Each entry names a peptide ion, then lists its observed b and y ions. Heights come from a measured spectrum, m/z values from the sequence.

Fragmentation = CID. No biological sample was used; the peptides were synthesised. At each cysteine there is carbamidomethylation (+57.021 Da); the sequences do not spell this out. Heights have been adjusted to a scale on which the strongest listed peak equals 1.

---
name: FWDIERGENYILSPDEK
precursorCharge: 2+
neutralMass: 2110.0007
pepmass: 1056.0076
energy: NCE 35
mz_array: [334.15,391.18,449.18,488.24,539.77,574.26,575.27,655.79,688.35,691.31,710.86,768.88,775.38,801.44,812.39,831.92,847.41,860.92,889.43,904.43,918.43,964.50,982.47,1033.47,1078.54,1147.52,1207.58,1264.61,1310.58,1420.71,1423.66,1536.75,1549.75,1623.78,1777.86,1835.86,1964.90]
intensity_array: [0.02,0.06,0.07,0.66,0.02,0.01,0.56,0.05,0.31,0.02,0.04,0.02,0.02,0.20,0.02,0.43,0.15,0.02,0.13,0.02,0.02,0.10,0.05,0.26,0.15,0.12,0.02,0.10,0.33,0.11,0.67,1.00,0.03,0.98,0.02,0.47,0.07]
assignment: ["b2","y3","b3","y4","y9 2+","b9 2+","y5","b10 2+","y6","b5","y12 2+","b12 2+","y13 2+","y7","b13 2+","y14 2+","b6","b14 2+","y15 2+","b7","b15 2+","y8","y16 2+","b8","y9","b9","y10","y11","b10","y12","b11","b12","y13","b13","y15","b15","b16"]

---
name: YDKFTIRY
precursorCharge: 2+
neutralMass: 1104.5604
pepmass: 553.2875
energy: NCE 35
mz_array: [182.08,276.66,277.63,279.10,338.18,350.19,407.19,414.24,451.27,462.75,471.76,655.31,699.38,768.39,827.48,924.49,942.50]
intensity_array: [0.11,0.02,0.02,0.08,0.14,0.02,0.12,0.84,0.15,0.91,0.48,0.06,1.00,0.06,0.12,0.18,0.04]
assignment: ["y1","y4 2+","b4 2+","b2","y2","y5 2+","b3","y6 2+","y3","b7 2+","y7 2+","b5","y5","b6","y6","b7","y7"]

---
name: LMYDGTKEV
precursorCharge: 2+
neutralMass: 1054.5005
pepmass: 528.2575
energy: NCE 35
mz_array: [238.64,245.13,247.13,375.22,405.20,406.20,408.20,469.72,471.72,476.27,533.29,648.32,681.29,809.39,811.38,938.43,942.42]
intensity_array: [0.02,0.25,0.04,0.06,0.03,0.06,0.05,0.70,0.17,0.03,0.02,0.15,0.04,0.14,1.00,0.26,0.04]
assignment: ["y4 2+","b2","y2","y3","b7 2+","y7 2+","b3","b8 2+","y8 2+","y4","y5","y6","b6","b7","y7","b8","y8"]